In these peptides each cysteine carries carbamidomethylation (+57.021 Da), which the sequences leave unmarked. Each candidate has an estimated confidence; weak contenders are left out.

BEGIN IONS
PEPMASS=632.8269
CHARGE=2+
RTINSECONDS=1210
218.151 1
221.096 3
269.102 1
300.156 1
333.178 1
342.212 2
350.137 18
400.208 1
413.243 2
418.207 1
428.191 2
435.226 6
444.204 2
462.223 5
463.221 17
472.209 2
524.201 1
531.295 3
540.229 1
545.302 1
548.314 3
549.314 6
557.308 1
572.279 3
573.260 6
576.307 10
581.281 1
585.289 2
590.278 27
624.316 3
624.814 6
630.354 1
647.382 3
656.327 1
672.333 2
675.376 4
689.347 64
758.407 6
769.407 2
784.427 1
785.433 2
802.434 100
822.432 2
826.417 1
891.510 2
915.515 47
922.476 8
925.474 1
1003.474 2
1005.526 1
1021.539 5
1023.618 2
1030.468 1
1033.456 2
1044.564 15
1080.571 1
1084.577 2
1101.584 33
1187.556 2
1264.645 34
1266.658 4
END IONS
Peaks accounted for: 218.151: y2 | 333.178: y3 | 462.223: y4 | 590.278: y5 | 689.347: y6 | 802.434: y7 | 915.515: y8 | 1044.564: y9 | 1101.584: y10 | 221.096: b2 | 350.137: b3 | 463.221: b4 | 576.307: b5 | 675.376: b6 | 573.260: y5-NH3 | 784.427: y7-H2O | 785.433: b7-H2O | 1030.468: b9-NH3 | 435.226: a4 | 548.314: a5 | 647.382: a6 | 624.316: p-NH3²⁺ | 1264.645: p | 300.156: internal GEI | 413.243: internal GEIL | 472.209: internal VQED
Suggested sequence: YGEILVQEDAK [very strong, 99%]
Elemental formula: C56H89N13O20 | Error: +3.6 ppm | Explained intensity: 83% | Cleavages seen: 9 of 10 | Measured neutral mass: 1263.639 Da

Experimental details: Sample from Phytophthora nicotianae. Sample conditions: material: zoospore flagella membrane fraction; time: zoospore stage; medium: V8 liquid medium, then 2% water agar for 7 days, zoospores released in water; extract: membrane-enriched (Mem-PER), SDS-PAGE gel band in-gel tryptic digest. Protease for the digest: trypsin. The instrument was timsTOF Pro.